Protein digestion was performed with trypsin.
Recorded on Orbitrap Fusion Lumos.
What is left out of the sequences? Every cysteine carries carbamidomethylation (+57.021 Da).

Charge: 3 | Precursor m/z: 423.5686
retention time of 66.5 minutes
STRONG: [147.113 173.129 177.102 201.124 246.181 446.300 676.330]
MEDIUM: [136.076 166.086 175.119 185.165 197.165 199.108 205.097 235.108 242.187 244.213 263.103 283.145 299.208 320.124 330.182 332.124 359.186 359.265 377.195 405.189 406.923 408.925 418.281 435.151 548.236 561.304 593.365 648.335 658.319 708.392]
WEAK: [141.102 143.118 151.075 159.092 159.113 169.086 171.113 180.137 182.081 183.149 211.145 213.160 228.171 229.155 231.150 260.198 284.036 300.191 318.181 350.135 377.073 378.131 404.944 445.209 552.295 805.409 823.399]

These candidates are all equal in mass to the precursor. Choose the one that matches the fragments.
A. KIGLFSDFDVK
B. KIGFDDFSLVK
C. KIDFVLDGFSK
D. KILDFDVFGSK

B, KIGFDDFSLVK.

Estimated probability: 99%
Assignments: 147.113 (y1), 246.181 (y2), 359.265 (y3), 180.137 (y3^2), 446.300 (y4), 593.365 (y5), 708.392 (y6), 242.187 (b2), 299.208 (b3), 561.304 (b5), 676.330 (b6), 823.399 (b7), 228.171 (y2-H2O), 229.155 (y2-NH3), 805.409 (y7-H2O), 141.102 (b3-H2O^2), 658.319 (b6-H2O), 648.335 (a6), 143.118 (IG-CO internal), 171.113 (IG internal), 173.129 (SL-CO internal), 177.102 (GF-CO internal), 185.165 (LV-CO internal), 201.124 (SL internal), 205.097 (GF internal), 213.160 (LV internal), 235.108 (FS internal), 263.103 (FD internal), 300.191 (SLV internal), 318.181 (IGF internal), 320.124 (GFD internal), 332.124 (DFS-H2O internal), 350.135 (DFS internal), 378.131 (FDD internal), 435.151 (GFDD internal)